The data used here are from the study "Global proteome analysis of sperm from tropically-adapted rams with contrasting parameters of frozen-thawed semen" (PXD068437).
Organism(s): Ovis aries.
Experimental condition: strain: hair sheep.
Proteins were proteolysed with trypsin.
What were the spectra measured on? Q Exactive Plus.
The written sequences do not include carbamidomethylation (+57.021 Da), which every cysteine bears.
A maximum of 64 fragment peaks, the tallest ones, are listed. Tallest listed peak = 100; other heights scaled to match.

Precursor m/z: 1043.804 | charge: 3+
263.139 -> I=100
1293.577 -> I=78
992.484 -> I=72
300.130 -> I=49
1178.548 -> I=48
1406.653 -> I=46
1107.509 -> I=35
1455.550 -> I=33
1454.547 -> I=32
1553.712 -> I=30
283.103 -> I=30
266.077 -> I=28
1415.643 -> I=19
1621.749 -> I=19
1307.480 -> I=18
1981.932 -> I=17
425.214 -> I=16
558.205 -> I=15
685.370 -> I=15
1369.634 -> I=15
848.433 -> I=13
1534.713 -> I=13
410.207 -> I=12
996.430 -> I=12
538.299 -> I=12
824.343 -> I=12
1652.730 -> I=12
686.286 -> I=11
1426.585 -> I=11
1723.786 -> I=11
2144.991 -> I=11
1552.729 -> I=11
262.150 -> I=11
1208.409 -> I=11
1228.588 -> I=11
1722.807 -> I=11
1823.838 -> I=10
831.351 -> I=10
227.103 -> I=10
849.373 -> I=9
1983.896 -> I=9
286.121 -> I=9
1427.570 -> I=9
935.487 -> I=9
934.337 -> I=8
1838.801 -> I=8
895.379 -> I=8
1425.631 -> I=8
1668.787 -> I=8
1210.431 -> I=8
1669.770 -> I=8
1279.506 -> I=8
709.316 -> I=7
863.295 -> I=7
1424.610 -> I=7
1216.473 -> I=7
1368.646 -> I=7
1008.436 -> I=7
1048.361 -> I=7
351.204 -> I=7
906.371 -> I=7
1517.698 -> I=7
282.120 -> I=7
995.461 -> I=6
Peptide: NGQPESEDKYGTTTSQLDADGSYFLYSR
Confidence: confident
Other possibilities: none close
Modified residues: none
Formula: C134H197N35O52
Calculated monoisotopic mass: 3128.3847 Da
Matched intensity: 51%
Bond coverage: 17 of 27
Precursor neutral mass: 3128.390 Da
Interpreted peaks:
263.139 -> I=100 (unknown)
1293.577 -> I=78 (y11)
992.484 -> I=72 (y8)
300.130 -> I=49 (b3)
1178.548 -> I=48 (y10)
1406.653 -> I=46 (y12)
1107.509 -> I=35 (y9)
1455.550 -> I=33 (unknown)
1454.547 -> I=32 (unknown)
1553.712 -> I=30 (unknown)
283.103 -> I=30 (b3-NH3)
266.077 -> I=28 (unknown)
1415.643 -> I=19 (y25^2)
1621.749 -> I=19 (y14)
1307.480 -> I=18 (unknown)
1981.932 -> I=17 (y18)
425.214 -> I=16 (y3)
558.205 -> I=15 (int(PESED))
685.370 -> I=15 (y5)
1369.634 -> I=15 (unknown)
848.433 -> I=13 (y6)
1534.713 -> I=13 (y13)
410.207 -> I=12 (unknown)
996.430 -> I=12 (unknown)
538.299 -> I=12 (y4)
824.343 -> I=12 (unknown)
1652.730 -> I=12 (unknown)
686.286 -> I=11 (unknown)
1426.585 -> I=11 (unknown)
1723.786 -> I=11 (unknown)
2144.991 -> I=11 (y19)
1552.729 -> I=11 (unknown)
262.150 -> I=11 (y2)
1208.409 -> I=11 (unknown)
1228.588 -> I=11 (unknown)
1722.807 -> I=11 (y15)
1823.838 -> I=10 (y16)
831.351 -> I=10 (unknown)
227.103 -> I=10 (int(PE))
849.373 -> I=9 (unknown)
1983.896 -> I=9 (unknown)
286.121 -> I=9 (unknown)
1427.570 -> I=9 (unknown)
935.487 -> I=9 (unknown)
934.337 -> I=8 (unknown)
1838.801 -> I=8 (unknown)
895.379 -> I=8 (unknown)
1425.631 -> I=8 (b26-H2O^2)
1668.787 -> I=8 (unknown)
1210.431 -> I=8 (unknown)
1669.770 -> I=8 (unknown)
1279.506 -> I=8 (unknown)
709.316 -> I=7 (unknown)
863.295 -> I=7 (unknown)
1424.610 -> I=7 (unknown)
1216.473 -> I=7 (unknown)
1368.646 -> I=7 (unknown)
1008.436 -> I=7 (unknown)
1048.361 -> I=7 (unknown)
351.204 -> I=7 (unknown)
906.371 -> I=7 (unknown)
1517.698 -> I=7 (y13-NH3)
282.120 -> I=7 (b3-H2O)
995.461 -> I=6 (unknown)